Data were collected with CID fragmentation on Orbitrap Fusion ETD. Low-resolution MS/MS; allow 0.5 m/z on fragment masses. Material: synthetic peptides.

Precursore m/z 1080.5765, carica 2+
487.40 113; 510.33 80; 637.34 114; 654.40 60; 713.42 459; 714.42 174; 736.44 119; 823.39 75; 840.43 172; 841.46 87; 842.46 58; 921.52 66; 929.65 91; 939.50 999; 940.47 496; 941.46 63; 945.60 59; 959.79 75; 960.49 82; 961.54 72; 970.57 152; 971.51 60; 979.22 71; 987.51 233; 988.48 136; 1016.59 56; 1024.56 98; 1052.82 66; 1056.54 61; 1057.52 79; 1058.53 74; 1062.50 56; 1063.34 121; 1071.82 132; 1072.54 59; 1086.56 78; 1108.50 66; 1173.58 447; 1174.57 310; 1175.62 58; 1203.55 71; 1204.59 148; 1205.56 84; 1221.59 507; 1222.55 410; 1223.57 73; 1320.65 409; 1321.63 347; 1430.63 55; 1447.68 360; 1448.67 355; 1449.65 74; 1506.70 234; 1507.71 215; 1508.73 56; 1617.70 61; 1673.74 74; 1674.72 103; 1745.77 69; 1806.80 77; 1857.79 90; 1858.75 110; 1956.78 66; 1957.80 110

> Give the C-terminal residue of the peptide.
Lysine [K].

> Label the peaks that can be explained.
487.40	y5
713.42	y7 +PE
842.46	y8 +E
939.50	y9 +P
1086.56	y10 +F
1173.58	y11 +S
1320.65	y12 +F
1506.70	y13 +W
654.40	b6
840.43	b7 +W
987.51	b8 +F
1221.59	b10 +SF
1447.68	b12 +PE
1673.74	b14 +PE
1857.79	b16 +AL
929.65	b16^2
921.52	y9-H2O
1617.70	y14-NH3
637.34	b6-NH3
823.39	b7-NH3
970.57	b8-NH3
1056.54	b9-H2O
1057.52	b9-NH3
1203.55	b10-H2O
1204.59	b10-NH3
1430.63	b12-NH3
1071.82	parent-H2O^2
714.42	y7 13C
841.46	b7 13C
940.47	y9 13C
971.51	b8-NH3 13C
988.48	b8 13C
1174.57	y11 13C
1205.56	b10-NH3 13C
1222.55	b10 13C
1321.63	y12 13C
1448.67	b12 13C
1507.71	y13 13C
1858.75	b16 13C

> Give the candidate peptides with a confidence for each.
- IKLGNQWFSFPEPEALVGK [very strong, 99%]

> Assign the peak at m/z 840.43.
At m/z 840.43 the ion is b7, which denotes the first 7 residues (IKLGNQW), charge 1+.

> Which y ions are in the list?
y5, y7, y8, y9, y10, y11, y12 and y13.